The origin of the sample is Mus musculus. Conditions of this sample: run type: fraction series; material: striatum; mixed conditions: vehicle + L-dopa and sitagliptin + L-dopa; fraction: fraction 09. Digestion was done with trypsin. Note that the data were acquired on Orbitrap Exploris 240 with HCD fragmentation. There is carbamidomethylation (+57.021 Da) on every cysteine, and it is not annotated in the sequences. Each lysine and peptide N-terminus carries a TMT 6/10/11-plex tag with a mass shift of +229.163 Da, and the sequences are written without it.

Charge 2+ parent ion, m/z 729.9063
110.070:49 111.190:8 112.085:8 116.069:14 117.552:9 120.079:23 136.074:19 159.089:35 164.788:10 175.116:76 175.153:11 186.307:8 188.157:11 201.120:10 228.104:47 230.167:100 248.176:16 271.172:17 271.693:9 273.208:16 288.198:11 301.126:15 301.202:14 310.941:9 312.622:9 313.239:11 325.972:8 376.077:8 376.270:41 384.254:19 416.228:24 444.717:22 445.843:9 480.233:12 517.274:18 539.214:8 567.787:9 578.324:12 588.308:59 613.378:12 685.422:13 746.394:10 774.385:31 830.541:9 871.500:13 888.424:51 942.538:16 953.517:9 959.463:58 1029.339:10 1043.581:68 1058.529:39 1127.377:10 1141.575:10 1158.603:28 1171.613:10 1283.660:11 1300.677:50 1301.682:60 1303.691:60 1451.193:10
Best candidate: ADTAWNAVLLR
Chance of being right: 0.99
PTMs: only the fixed ones | Error: -14.6 ppm | Intensity explained: 54% | Observed mass: 1457.798 Da | Stretches of unproven order: none
Interpreted peaks: 112.085 Imm-R-NH3; 159.089 Imm-W; 175.116 y_1+; 230.167 tag ion; 271.172 y_2-NH3+; 273.208 a_1+; 288.198 y_2+; 301.126 int WN; 301.202 b_1+; 384.254 y_3-NH3+; 416.228 b_2+; 517.274 b_3+; 588.308 b_4+; 685.422 y_6+; 746.394 a_5+; 774.385 b_5+; 871.500 y_7+; 888.424 b_6+; 942.538 y_8+; 959.463 b_7+; 1043.581 y_9+; 1058.529 b_8+; 1141.575 y_10-NH3+; 1158.603 y_10+; 1171.613 b_9+